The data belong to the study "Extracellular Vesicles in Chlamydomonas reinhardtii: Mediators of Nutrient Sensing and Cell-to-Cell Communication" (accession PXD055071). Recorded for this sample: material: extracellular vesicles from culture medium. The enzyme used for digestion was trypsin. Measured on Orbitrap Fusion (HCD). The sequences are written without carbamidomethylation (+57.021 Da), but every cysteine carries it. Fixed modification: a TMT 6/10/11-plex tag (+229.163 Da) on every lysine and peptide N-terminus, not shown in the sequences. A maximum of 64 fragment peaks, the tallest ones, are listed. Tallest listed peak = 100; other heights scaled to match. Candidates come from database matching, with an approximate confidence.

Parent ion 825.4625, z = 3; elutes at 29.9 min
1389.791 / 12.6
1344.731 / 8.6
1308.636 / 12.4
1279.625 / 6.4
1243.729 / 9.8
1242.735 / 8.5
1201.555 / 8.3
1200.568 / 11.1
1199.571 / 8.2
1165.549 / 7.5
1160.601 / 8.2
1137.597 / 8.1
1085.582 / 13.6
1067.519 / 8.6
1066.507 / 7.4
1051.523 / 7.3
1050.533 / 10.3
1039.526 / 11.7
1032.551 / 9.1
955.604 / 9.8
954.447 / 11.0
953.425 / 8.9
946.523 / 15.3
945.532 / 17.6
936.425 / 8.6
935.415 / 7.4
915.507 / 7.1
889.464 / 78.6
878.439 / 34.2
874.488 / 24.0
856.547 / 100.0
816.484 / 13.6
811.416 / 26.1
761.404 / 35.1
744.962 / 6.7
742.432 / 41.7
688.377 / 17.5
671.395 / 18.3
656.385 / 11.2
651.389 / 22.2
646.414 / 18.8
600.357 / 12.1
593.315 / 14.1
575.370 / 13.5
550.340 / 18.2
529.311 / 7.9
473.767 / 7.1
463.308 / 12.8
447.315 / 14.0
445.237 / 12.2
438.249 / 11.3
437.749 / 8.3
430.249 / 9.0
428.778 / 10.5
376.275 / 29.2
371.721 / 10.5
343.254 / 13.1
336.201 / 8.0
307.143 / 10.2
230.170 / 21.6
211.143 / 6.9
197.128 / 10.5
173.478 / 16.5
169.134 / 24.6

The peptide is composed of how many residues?
20 residues.

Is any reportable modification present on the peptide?
Yes, the peptide is modified: oxidation on M7.

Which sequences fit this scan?
EAVAAAM(+15.99)PVFGTEVPLAQAK, probability 0.99

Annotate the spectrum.
230.170  intact tag
376.275  y1
428.778  y6++
430.249  b2
447.315  y2
529.311  b3
575.370  y3
600.357  b4
646.414  y4
671.395  b5
742.432  b6
856.547  y6
889.464  b7
955.604  y7
1085.582  b9
1242.735  y10
1243.729  y10 isotope
1389.791  y11

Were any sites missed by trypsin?
There are none.